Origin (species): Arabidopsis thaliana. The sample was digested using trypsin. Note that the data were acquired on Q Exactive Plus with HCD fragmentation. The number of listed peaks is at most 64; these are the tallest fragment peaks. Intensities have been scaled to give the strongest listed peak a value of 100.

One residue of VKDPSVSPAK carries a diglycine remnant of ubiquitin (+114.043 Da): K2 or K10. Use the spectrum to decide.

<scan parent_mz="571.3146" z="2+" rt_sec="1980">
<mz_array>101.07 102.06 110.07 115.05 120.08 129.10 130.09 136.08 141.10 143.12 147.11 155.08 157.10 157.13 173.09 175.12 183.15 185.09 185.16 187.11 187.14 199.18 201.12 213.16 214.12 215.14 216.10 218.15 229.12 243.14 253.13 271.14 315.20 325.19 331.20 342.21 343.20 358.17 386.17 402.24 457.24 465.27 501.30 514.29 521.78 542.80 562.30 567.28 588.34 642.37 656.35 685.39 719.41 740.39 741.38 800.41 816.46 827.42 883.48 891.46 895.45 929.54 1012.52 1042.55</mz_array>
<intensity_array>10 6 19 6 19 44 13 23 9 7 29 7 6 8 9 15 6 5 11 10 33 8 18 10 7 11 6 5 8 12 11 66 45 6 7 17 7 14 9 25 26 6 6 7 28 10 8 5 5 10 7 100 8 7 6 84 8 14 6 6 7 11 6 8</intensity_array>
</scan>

The location is K2: VK(+114.04)DPSVSPAK. Modification at K2 explains y_1 at 147.11, y_7 at 685.39 and y_8 at 800.41; modification at K10 does not.

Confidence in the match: secure, 99%
Explained peaks: 147.11 y_1 | 218.15 y_2 | 315.20 y_3 | 402.24 y_4 | 501.30 y_5 | 588.34 y_6 | 685.39 y_7 | 343.20 y_7^2 | 800.41 y_8 | 1042.55 y_9 | 521.78 y_9^2 | 342.21 b_2 | 457.24 b_3 | 740.39 b_6 | 827.42 b_7 | 129.10 y_1-18 | 130.09 y_1-17 | 201.12 y_2-17 | 325.19 b_2-17 | 157.10 PS-28 internal | 185.09 PS internal | 187.11 SV internal | 358.17 K(+114.04)D internal